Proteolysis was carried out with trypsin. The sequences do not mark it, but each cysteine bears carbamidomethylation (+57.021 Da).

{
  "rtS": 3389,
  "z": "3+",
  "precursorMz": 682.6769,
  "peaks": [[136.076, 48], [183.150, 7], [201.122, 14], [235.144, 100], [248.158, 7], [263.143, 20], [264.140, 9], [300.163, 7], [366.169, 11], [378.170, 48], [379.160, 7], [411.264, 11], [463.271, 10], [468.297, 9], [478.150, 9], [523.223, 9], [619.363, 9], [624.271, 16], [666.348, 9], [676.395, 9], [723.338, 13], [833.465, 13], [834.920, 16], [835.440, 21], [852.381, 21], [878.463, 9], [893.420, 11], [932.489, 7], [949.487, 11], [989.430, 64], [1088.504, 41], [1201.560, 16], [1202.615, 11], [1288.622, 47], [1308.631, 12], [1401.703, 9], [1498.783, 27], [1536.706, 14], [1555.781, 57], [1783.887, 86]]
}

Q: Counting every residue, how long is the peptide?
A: 18 residues in total.

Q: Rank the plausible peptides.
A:
1) YVDLGPISLVHEVTCDTK (near certain, 99%)

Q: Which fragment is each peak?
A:
  136.076 imm Y
  201.122 internal-IS
  235.144 a2+
  248.158 y2+
  263.143 b2+
  378.170 b3+
  411.264 internal-PISL
  523.223 y4+
  624.271 y5+
  723.338 y6+
  834.920 y15++
  852.381 y7+
  989.430 y8+
  1088.504 y9+
  1201.560 y10+
  1288.622 y11+
  1401.703 y12+
  1498.783 y13+
  1555.781 y14+
  1783.887 y16+

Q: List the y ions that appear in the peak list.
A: y2, y4, y5, y6, y7, y8, y9, y10, y11, y12, y13, y14, y15 and y16.

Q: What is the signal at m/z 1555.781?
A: The ion y14+ accounts for m/z 1555.781: the last 14 residues (GPISLVHEVTCDTK), charge 1+.